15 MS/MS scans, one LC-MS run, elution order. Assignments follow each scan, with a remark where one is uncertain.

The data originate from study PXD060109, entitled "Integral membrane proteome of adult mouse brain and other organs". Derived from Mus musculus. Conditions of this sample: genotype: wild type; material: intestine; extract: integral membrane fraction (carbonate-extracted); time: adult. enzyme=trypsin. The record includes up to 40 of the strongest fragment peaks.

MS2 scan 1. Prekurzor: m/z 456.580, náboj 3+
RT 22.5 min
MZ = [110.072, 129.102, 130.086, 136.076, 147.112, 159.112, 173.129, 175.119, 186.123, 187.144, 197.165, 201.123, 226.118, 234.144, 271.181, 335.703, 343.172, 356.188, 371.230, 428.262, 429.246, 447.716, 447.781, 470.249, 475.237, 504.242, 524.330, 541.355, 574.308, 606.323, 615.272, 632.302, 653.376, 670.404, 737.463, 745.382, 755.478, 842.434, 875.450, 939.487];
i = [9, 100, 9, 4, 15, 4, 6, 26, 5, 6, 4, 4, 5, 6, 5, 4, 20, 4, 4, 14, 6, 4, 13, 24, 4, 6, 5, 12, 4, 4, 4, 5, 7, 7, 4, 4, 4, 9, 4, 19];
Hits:
* [Formyl]-KSGKPPLQNNEK, 50%
* K[Formyl]SGKPPLQNNEK, 25%
* KS[Formyl]GKPPLQNNEK, 10%
Too few site-determining ions to place the modification firmly.
Labelled peaks (best match): {"a1": 129.102, "y1-NH3": 130.086, "y1": 147.112, "int. GK": 186.123, "b2-H2O": 226.118, "b4": 429.246, "y8++": 470.249, "y4": 504.242, "y11++": 606.323, "y5-NH3": 615.272, "y5": 632.302, "y6": 745.382, "y7": 842.434, "y8": 939.487}

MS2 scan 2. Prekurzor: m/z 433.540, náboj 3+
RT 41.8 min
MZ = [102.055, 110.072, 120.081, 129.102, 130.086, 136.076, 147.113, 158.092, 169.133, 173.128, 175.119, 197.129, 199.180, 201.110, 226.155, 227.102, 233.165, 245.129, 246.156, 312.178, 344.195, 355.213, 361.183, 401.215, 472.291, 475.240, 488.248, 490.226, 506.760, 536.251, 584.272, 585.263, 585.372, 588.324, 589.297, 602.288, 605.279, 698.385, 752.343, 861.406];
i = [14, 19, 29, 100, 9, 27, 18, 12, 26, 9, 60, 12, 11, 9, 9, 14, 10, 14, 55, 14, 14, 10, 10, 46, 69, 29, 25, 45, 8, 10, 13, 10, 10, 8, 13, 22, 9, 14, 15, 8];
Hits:
* NGDHC[Propionamide]LLYHR, 70%
* anything else, 30%
Labelled peaks: {"imm(H)": 110.072, "imm(Y)": 136.076, "y1-NH3": 158.092, "y1": 175.119, "y2": 312.178, "y3": 475.240, "y7++": 506.760, "y9-NH3++": 584.272, "y4": 588.324}

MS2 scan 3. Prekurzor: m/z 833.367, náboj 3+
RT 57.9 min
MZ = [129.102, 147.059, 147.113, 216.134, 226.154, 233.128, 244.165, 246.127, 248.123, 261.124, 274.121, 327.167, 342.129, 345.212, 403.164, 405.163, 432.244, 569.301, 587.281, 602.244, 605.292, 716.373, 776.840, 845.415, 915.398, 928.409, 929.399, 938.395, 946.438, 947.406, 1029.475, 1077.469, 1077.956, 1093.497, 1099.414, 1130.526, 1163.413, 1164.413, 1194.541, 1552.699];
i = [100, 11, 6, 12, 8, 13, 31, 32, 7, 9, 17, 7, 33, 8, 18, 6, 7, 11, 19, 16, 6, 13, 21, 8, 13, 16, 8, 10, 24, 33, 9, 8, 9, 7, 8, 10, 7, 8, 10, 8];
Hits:
* ESKPYPEDPSC[Propionamide]TM[Oxidation]TEFHSTPK, 70%
* anything else, 30%
Labelled peaks: {"y1-H2O": 129.102, "y1": 147.113, "y2-H2O": 226.154, "y2": 244.165, "b3-H2O": 327.167, "int. PED": 342.129, "y3": 345.212, "y4": 432.244, "y5": 569.301, "b5-H2O": 587.281, "int. PYPED": 602.244, "b5": 605.292, "y6": 716.373, "y13++": 776.840, "y7": 845.415, "y16-CH4SO++": 915.398, "b8-H2O": 928.409, "y16-H2O++": 938.395, "y16++": 947.406, "y18++": 1077.469, "y9": 1093.497, "y10": 1194.541}

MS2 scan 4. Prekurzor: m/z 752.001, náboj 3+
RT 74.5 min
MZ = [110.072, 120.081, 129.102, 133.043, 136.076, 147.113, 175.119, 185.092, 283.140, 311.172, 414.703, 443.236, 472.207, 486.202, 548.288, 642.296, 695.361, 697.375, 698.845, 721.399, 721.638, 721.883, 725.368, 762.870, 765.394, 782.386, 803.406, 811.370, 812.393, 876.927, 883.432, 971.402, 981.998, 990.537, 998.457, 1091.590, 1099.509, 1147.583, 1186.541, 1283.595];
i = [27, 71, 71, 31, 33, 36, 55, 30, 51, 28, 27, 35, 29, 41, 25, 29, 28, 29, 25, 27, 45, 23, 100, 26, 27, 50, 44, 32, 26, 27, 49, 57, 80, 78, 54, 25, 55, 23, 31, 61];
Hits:
* GPHKDEFC[Carbamidomethyl]PSTDTSFNC[Propionamide]LK, 70%
* anything else, 30%
Labelled peaks: {"imm(H)": 110.072, "imm(F)": 120.081, "y1-H2O": 129.102, "imm(C(cam))": 133.043, "y1": 147.113, "b8++": 486.202, "y4": 548.288, "y11++": 642.296, "y5": 695.361, "y6": 782.386, "b7": 811.370, "y7": 883.432, "b8": 971.402, "y8": 998.457, "y9": 1099.509, "y10": 1186.541, "y11": 1283.595}

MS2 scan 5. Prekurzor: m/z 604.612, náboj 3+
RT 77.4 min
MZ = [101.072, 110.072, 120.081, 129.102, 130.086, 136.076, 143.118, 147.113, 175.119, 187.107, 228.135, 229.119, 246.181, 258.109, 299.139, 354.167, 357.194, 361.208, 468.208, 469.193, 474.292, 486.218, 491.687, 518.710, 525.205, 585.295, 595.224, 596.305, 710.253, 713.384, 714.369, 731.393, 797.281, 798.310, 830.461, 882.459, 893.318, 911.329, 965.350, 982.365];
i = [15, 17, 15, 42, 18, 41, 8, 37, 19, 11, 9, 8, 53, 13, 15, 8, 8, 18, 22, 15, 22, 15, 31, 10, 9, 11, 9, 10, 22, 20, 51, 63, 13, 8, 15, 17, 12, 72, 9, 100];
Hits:
* C[Pyro-carbamidomethyl]SVQHDSNAVQELDVK, 70%
* anything else, 30%
Labelled peaks: {"imm(Q)": 101.072, "imm(H)": 110.072, "y1-H2O": 129.102, "y1-NH3": 130.086, "y1": 147.113, "int. SV": 187.107, "int. VQ": 228.135, "int. LD": 229.119, "y2": 246.181, "int. QE": 258.109, "y6-H2O++": 357.194, "y3": 361.208, "y4": 474.292, "int. QELD": 486.218, "b9++": 491.687, "b5": 595.224, "b6": 710.253, "y6-H2O": 713.384, "y6-NH3": 714.369, "y6": 731.393, "b7": 797.281, "y7": 830.461, "b8-H2O": 893.318, "b8": 911.329, "b9": 982.365}

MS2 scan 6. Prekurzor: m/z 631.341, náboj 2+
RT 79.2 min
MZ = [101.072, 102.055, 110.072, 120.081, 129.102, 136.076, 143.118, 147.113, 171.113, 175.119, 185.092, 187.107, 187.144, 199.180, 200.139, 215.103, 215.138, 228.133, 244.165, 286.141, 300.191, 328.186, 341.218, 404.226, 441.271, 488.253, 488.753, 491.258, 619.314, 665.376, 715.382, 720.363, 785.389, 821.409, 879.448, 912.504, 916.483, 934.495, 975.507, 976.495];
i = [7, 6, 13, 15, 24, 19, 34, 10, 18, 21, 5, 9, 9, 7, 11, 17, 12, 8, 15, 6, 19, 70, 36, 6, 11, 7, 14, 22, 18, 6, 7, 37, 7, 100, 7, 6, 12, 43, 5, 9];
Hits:
* [Formyl]-SVLLTTQSQTR, 70%
* S[Formyl]VLLTTQSQTR, 15%
Too few site-determining ions to place the modification firmly.
Labelled peaks (best match): {"imm(Q)": 101.072, "y1": 175.119, "a2": 187.107, "int. LT-CO": 187.144, "b2": 215.103, "int. LT": 215.138, "a3": 300.191, "b3": 328.186, "y3": 404.226, "b4": 441.271, "y4": 491.258, "y5": 619.314, "y6": 720.363, "y7": 821.409, "y8-H2O": 916.483, "y8": 934.495}

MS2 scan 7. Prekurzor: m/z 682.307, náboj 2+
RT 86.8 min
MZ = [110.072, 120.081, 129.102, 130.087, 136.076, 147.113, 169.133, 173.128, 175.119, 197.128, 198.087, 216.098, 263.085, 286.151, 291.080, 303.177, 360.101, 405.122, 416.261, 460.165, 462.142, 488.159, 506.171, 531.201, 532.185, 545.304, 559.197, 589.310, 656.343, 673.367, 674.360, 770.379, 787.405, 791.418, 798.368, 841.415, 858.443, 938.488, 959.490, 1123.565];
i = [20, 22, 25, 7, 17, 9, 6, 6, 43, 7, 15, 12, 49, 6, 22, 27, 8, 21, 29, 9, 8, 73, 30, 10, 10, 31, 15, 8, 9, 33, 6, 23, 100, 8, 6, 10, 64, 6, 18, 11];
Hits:
* C[Pyro-carbamidomethyl]FNTANQELQR, 75%
* anything else, 25%
Labelled peaks: {"imm(F)": 120.081, "y1": 175.119, "int. NT-H2O": 198.087, "int. NT": 216.098, "a2": 263.085, "y2-NH3": 286.151, "b2": 291.080, "y2": 303.177, "b3": 405.122, "y3": 416.261, "b4-H2O": 488.159, "b4": 506.171, "y4": 545.304, "b5-H2O": 559.197, "y5": 673.367, "y6-NH3": 770.379, "y6": 787.405, "y7-NH3": 841.415, "y7": 858.443, "y8": 959.490}

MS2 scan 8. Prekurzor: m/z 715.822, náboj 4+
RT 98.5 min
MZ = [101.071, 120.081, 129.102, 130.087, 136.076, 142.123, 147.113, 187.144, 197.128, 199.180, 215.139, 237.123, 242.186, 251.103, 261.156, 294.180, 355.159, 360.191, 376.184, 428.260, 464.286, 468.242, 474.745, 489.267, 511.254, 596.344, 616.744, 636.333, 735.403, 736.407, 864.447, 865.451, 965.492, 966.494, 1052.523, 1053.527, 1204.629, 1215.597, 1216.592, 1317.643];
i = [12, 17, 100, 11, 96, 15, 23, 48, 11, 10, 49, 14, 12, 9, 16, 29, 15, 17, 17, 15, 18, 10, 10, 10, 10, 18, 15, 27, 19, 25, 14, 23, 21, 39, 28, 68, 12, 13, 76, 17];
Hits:
* IKPEGAIQNNDGLYDPDC[Carbamidomethyl]DEQGLFK with an aluminium ion in place of three protons (+23.958 Da); the site is not settled, 40%
* anything else, 60%
Labelled peaks: {"imm(Q)": 101.071, "imm(F)": 120.081, "y1-H2O": 129.102, "y1-NH3": 130.087, "imm(Y)": 136.076, "y1": 147.113, "b2": 242.186, "y2": 294.180, "int. PEGA": 355.159, "y4": 464.286, "int. PEGAI": 468.242, "b6": 596.344, "y10++": 616.744}

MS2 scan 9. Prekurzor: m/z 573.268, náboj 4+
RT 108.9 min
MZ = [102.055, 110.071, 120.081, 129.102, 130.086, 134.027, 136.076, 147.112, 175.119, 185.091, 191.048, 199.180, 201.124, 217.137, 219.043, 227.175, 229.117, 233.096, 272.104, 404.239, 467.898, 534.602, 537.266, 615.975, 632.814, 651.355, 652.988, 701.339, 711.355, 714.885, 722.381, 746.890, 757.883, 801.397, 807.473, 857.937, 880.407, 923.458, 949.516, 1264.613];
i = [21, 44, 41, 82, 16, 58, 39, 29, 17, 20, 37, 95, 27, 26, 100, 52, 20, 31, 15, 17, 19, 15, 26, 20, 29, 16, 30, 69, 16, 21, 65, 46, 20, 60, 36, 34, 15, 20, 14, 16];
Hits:
* C[Pyro-carbamidomethyl]GVEM[Oxidation]LSLHDAENIGKENFK, 35%
* anything else, 65%
Labelled peaks: {"imm(E)": 102.055, "imm(H)": 110.071, "imm(F)": 120.081, "y1-H2O": 129.102, "y1-NH3": 130.086, "y1": 147.112, "a3": 272.104, "y12+++": 467.898, "y14+++": 534.602, "y4": 537.266, "y11++": 632.814, "y12++": 701.339, "y6": 722.381, "y13++": 757.883, "y14++": 801.397, "y15++": 857.937, "y8": 949.516, "y11": 1264.613}

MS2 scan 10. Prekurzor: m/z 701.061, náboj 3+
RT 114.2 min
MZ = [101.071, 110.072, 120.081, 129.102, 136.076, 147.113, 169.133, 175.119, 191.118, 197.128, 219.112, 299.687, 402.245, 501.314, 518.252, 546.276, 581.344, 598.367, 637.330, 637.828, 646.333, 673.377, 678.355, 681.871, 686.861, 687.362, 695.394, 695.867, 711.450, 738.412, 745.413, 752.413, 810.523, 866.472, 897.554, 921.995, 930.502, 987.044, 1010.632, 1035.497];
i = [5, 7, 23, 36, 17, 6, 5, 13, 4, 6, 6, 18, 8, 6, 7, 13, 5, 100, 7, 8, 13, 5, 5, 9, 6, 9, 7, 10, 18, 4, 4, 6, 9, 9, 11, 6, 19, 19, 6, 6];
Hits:
* KLQNQLQTDLSVIPVINR plus a sodium ion in place of a proton (+21.982 Da), site not determined, 90%
Labelled peaks: {"imm(Q)": 101.071, "int. PV-CO": 169.133, "y1": 175.119, "int. PV": 197.128, "y5++": 299.687, "y3": 402.245, "y4": 501.314, "b9++": 546.276, "y5-NH3": 581.344, "y5": 598.367, "b11-H2O++": 637.330, "b11-NH3++": 637.828, "b11++": 646.333, "b12-H2O++": 686.861, "b12-NH3++": 687.362, "parent-NH3+++": 695.394, "b12++": 695.867, "y6": 711.450, "b13++": 752.413, "y7": 810.523, "y15++": 866.472, "y8": 897.554, "y16-NH3++": 921.995, "y16++": 930.502, "y17++": 987.044, "y9": 1010.632}

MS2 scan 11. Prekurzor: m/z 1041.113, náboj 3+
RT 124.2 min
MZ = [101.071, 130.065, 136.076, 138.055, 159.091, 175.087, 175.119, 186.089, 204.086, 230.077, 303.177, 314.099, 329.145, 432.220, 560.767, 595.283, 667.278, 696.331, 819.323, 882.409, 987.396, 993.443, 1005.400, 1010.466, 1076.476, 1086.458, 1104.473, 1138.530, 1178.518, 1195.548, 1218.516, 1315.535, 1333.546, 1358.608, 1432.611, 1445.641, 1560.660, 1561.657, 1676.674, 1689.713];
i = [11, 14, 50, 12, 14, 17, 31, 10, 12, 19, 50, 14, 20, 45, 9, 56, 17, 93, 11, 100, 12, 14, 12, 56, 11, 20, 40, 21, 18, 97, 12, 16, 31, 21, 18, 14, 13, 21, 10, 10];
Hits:
* ETW[Oxidation]DDRWVNDVEDSYGQQWTYEQR, 60%
* ETWDDRW[Oxidation]VNDVEDSYGQQWTYEQR, 10%
* anything else, 30%
Too few site-determining ions to place the modification firmly.
Labelled peaks (best match): {"imm(Q)": 101.071, "imm(Y)": 136.076, "imm(W)": 159.091, "y1": 175.119, "int. GQ": 186.089, "int. ND": 230.077, "y2": 303.177, "int. VND": 329.145, "y3": 432.220, "y8-H2O++": 560.767, "y4": 595.283, "b10++": 667.278, "y5": 696.331, "b6": 819.323, "y6": 882.409, "b7-H2O": 987.396, "y7-NH3": 993.443, "b7": 1005.400, "y7": 1010.466, "a8": 1076.476, "b8-H2O": 1086.458, "b8": 1104.473, "y8": 1138.530, "y9-NH3": 1178.518, "y9": 1195.548, "b9": 1218.516, "b10-H2O": 1315.535, "b10": 1333.546, "y10": 1358.608, "b11": 1432.611, "y11": 1445.641, "y12": 1560.660, "b12": 1561.657, "b13": 1676.674, "y13": 1689.713}

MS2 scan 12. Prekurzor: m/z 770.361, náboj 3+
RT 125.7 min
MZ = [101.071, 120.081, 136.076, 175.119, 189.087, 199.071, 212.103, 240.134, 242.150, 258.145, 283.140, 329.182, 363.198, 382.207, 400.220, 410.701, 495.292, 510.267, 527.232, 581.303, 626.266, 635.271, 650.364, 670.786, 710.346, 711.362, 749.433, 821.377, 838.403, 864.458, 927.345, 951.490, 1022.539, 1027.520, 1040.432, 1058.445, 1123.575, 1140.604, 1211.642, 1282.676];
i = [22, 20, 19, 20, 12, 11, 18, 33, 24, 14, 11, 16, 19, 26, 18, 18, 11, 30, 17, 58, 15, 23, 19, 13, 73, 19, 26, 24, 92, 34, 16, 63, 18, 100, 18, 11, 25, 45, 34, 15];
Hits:
* ESPYDHQ[Deamidated]SLQTALQEAFTSR, 90%
Labelled peaks: {"imm(Q)": 101.071, "imm(F)": 120.081, "imm(Y)": 136.076, "y1": 175.119, "a2": 189.087, "b2-H2O": 199.071, "int. LQ": 242.150, "int. SLQ": 329.182, "y3": 363.198, "y7-H2O++": 410.701, "y4": 510.267, "y5": 581.303, "b11-H2O++": 635.271, "b12-H2O++": 670.786, "y6": 710.346, "y7-NH3": 821.377, "y7": 838.403, "b8-H2O": 927.345, "y8": 951.490, "b9-H2O": 1040.432, "b9": 1058.445, "y10": 1123.575}

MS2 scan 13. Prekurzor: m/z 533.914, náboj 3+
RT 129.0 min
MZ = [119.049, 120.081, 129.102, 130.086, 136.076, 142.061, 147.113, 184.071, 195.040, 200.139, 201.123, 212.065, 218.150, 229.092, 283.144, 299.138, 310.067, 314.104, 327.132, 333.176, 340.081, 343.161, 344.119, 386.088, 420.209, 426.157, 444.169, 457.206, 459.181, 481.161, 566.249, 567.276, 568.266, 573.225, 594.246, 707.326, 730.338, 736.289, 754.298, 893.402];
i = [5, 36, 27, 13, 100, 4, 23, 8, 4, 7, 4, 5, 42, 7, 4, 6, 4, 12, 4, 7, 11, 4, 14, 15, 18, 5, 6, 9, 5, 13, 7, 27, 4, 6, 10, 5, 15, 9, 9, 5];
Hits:
* NNDLILYYFSDAK, carrying an aluminium ion in place of three protons (+23.958 Da) at an undetermined site, 90%
Labelled peaks: {"imm(F)": 120.081, "y1-H2O": 129.102, "y1-NH3": 130.086, "imm(Y)": 136.076, "y1": 147.113, "y2-H2O": 200.139, "y2-NH3": 201.123, "b2-NH3": 212.065, "y2": 218.150, "b2": 229.092, "int. YY-CO": 299.138, "int. YY": 327.132, "y3": 333.176, "a3": 340.081, "y4": 420.209, "b4": 481.161, "a5": 566.249, "y5": 567.276, "b5": 594.246, "b6": 707.326, "y6": 730.338, "y7": 893.402}

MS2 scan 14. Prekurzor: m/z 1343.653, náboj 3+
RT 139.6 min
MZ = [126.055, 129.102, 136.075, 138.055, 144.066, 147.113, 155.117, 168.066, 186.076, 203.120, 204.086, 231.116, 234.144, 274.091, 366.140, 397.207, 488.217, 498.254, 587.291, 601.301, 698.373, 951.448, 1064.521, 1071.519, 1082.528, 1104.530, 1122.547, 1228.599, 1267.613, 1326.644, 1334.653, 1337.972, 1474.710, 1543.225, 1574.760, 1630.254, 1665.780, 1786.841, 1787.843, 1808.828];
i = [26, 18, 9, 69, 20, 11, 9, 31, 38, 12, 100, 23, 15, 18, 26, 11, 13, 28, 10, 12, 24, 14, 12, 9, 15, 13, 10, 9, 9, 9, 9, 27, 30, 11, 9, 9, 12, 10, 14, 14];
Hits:
* VMAVDALASSHPLSSPADEIKTPDQIMELFDSITYSK plus a sodium ion in place of a proton (+21.982 Da), site not determined, 40%
* anything else, 60%
Labelled peaks: {"y1-H2O": 129.102, "imm(Y)": 136.075, "y1": 147.113, "a2": 203.120, "b2": 231.116, "y2": 234.144, "y3": 397.207, "int. DQIM": 488.217, "y4": 498.254, "b6": 587.291, "y6": 698.373, "b11-H2O": 1064.521, "b21++": 1071.519, "b11": 1082.528, "parent-NH3+++": 1337.972, "y13": 1574.760, "y15": 1786.841, "y15 M+1": 1787.843}

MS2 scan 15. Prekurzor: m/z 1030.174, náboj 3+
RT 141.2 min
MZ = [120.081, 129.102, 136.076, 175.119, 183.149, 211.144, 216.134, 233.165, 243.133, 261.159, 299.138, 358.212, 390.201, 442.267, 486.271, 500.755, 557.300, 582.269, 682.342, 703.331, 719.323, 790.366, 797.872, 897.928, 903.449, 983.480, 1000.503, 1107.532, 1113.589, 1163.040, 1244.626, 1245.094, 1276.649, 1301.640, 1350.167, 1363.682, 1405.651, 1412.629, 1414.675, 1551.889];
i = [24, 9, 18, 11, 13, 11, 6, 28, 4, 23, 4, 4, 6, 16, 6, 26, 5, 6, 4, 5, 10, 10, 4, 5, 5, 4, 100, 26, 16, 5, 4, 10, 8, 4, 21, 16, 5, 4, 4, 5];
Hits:
* FLEPIFQPTSDDVTISYLPLAHMFER, carrying a sodium ion in place of a proton (+21.982 Da) at an undetermined site, 90%
Labelled peaks: {"imm(F)": 120.081, "imm(Y)": 136.076, "y1": 175.119, "int. PI-CO": 183.149, "int. PI": 211.144, "a2": 233.165, "int. LE": 243.133, "b2": 261.159, "int. PIF": 358.212, "b3": 390.201, "int. PIFQ": 486.271, "y8++": 500.755, "y9++": 557.300, "y4": 582.269, "y11++": 682.342, "y5": 719.323, "y6": 790.366, "y7": 903.449, "y8-NH3": 983.480, "y8": 1000.503, "y19++": 1107.532, "y9": 1113.589, "y20-NH3++": 1163.040, "y21++": 1245.094, "y10": 1276.649, "y22++": 1301.640, "y23++": 1350.167, "y11": 1363.682, "b12": 1412.629, "y24++": 1414.675}